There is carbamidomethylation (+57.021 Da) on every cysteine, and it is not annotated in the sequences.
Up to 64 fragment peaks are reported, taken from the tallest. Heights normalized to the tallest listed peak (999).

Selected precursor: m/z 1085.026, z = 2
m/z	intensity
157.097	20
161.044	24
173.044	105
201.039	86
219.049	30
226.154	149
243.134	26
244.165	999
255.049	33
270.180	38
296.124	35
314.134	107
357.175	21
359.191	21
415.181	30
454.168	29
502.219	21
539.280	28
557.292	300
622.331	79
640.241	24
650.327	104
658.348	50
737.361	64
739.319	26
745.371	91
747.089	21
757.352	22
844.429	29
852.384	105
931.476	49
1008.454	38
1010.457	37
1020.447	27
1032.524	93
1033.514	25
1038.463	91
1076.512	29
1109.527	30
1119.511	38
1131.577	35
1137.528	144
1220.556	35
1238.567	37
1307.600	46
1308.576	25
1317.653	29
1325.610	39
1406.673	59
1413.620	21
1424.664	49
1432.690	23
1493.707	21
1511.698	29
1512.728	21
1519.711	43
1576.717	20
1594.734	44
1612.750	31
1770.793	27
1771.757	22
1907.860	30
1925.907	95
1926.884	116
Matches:
1. GVLEGGHSDWVTSVSTPTDPK, 99%
Elemental formula: C94H145N25O34
Calculated mass: 2168.0386 Da
Share of listed intensity explained: 82%
Bond coverage: 14 of 20
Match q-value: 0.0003
Organism: Plasmodium falciparum
Peaks accounted for:
157.097	20	b2
161.044	24	unknown
173.044	105	unknown
201.039	86	unknown
219.049	30	unknown
226.154	149	y2-H2O
243.134	26	internal LE
244.165	999	y2
255.049	33	unknown
270.180	38	b3
296.124	35	internal PTD-H2O
314.134	107	internal PTD
357.175	21	internal LEGG
359.191	21	y3
415.181	30	internal TPTD
454.168	29	unknown
502.219	21	unknown
539.280	28	y5-H2O
557.292	300	y5
622.331	79	a7
640.241	24	unknown
650.327	104	b7
658.348	50	y6
737.361	64	b8
739.319	26	unknown
745.371	91	y7
747.089	21	unknown
757.352	22	unknown
844.429	29	y8
852.384	105	b9
931.476	49	y9
1008.454	38	unknown
1010.457	37	unknown
1020.447	27	b10-H2O
1032.524	93	y10
1033.514	25	unknown
1038.463	91	b10
1076.512	29	parent-NH3^2
1109.527	30	a11
1119.511	38	b11-H2O
1131.577	35	y11
1137.528	144	b11
1220.556	35	b12-H2O
1238.567	37	b12
1307.600	46	b13-H2O
1308.576	25	unknown
1317.653	29	y12
1325.610	39	b13
1406.673	59	b14-H2O
1413.620	21	unknown
1424.664	49	b14
1432.690	23	y13
1493.707	21	b15-H2O
1511.698	29	b15
1512.728	21	unknown
1519.711	43	y14
1576.717	20	unknown
1594.734	44	b16-H2O
1612.750	31	b16
1770.793	27	unknown
1771.757	22	unknown
1907.860	30	b19-H2O
1925.907	95	b19
1926.884	116	unknown

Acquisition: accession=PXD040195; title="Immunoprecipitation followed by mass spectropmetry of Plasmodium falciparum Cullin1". Derived from Plasmodium falciparum 3D7. Immunoprecipitation–mass spectrometry was used to identify interacting partners of Plasmodium falciparum cullin-1. GFP-Trap pull-downs from parasites expressing endogenously GFP-tagged PfCullin-1 were compared with pull-downs from a GFP-expressing control line, in three independent experiments. Recorded for this sample: material: parasite lysate (asexual erythrocytic stages); genotype: GFP-expressing control; treatment: GFP-Trap immunoprecipitation; time: asynchronous culture; medium: RPMI 1640-albumax with human erythrocytes; extract: GFP-Trap eluate, in-gel tryptic digest. Proteolytic enzyme: trypsin. How were the spectra acquired? On Q Exactive HF, using HCD.